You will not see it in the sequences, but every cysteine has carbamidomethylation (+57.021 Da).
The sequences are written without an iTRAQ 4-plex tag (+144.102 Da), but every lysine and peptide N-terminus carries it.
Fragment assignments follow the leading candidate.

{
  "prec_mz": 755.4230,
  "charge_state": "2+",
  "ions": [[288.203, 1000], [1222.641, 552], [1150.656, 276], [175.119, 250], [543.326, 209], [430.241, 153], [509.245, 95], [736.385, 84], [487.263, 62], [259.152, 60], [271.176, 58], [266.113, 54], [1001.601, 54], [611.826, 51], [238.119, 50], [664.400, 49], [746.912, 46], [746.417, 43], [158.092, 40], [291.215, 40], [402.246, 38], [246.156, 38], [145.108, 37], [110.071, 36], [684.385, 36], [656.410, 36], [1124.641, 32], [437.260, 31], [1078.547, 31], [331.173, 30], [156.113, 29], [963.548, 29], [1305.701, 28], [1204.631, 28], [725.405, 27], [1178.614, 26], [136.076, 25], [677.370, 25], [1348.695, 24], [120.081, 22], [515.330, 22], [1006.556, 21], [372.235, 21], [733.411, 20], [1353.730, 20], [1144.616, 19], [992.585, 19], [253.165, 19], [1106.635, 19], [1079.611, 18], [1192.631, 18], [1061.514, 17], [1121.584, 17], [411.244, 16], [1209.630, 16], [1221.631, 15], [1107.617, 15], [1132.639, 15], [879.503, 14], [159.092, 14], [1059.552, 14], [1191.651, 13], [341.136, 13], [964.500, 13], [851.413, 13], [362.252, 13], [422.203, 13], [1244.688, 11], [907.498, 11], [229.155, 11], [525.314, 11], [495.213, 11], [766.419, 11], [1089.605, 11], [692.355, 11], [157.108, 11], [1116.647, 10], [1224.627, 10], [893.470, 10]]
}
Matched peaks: 145.108 = whole tag, 157.108 = y1-H2O, 158.092 = y1-NH3, 175.119 = y1, 259.152 = b1, 271.176 = y2-NH3, 288.203 = y2, 372.235 = b2, 509.245 = b3, 746.417 = p-H2O(2+), 746.912 = p-NH3(2+), 879.503 = a7, 907.498 = b7, 1001.601 = y9, 1089.605 = b9-H2O, 1107.617 = b9, 1121.584 = y10-NH3, 1204.631 = b10-H2O, 1222.641 = b10
Best candidate: NIDLTAIISDLR, carrying a sodium ion in place of a proton (+21.982 Da) at an undetermined site
Chance of being right: 0.90
Protein's organism: Mus musculus

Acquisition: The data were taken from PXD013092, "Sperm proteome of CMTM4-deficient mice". Derived from Mus musculus. Conditions of this sample: material: sperm; itraq mix: Cmtm4 knockout and wild type. The enzyme used for digestion was trypsin. Instrument of acquisition: Q Exactive.